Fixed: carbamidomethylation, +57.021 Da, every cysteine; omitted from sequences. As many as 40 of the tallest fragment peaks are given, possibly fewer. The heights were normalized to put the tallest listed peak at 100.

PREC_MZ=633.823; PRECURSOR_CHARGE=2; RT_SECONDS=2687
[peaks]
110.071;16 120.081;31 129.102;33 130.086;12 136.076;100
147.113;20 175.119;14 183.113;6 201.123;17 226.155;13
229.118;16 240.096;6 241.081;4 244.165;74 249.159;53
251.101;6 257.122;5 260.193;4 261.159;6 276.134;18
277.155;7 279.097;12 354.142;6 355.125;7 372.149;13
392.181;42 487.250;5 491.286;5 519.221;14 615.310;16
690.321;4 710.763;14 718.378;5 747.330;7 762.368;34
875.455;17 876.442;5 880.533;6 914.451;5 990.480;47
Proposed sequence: IYDLFQQDPK
Match confidence: almost certain
Calculated mass: 1265.6292 Da | Intensity explained: 84% | Cleavages seen: 7 of 9 | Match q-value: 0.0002 | Order not shown by the fragments: I1-Y2, Q7-D8
Peak assignments:
* 147.11 = y(1) +K
* 244.17 = y(2) +P
* 487.25 = y(4) +QD
* 615.31 = y(5) +Q
* 762.37 = y(6) +F
* 875.46 = y(7) +L
* 990.48 = y(8) +D
* 277.16 = b(2) +IY
* 392.18 = b(3) +D
* 129.10 = y(1)-H2O
* 130.09 = y(1)-NH3
* 226.16 = y(2)-H2O
* 249.16 = a(2)
* 201.12 = DL-CO internal
* 229.12 = DL internal
* 251.10 = YD-CO internal
* 257.12 = QQ internal
* 261.16 = LF internal
* 276.13 = FQ internal
* 279.10 = YD internal
* 372.15 = QQD internal
* 519.22 = FQQD internal
* 120.08 = immonium F
* 136.08 = immonium Y

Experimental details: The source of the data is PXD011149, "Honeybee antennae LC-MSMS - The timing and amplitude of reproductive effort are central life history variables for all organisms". The sample analysed here came from Apis mellifera. Digestion: trypsin. Data acquired on Q Exactive.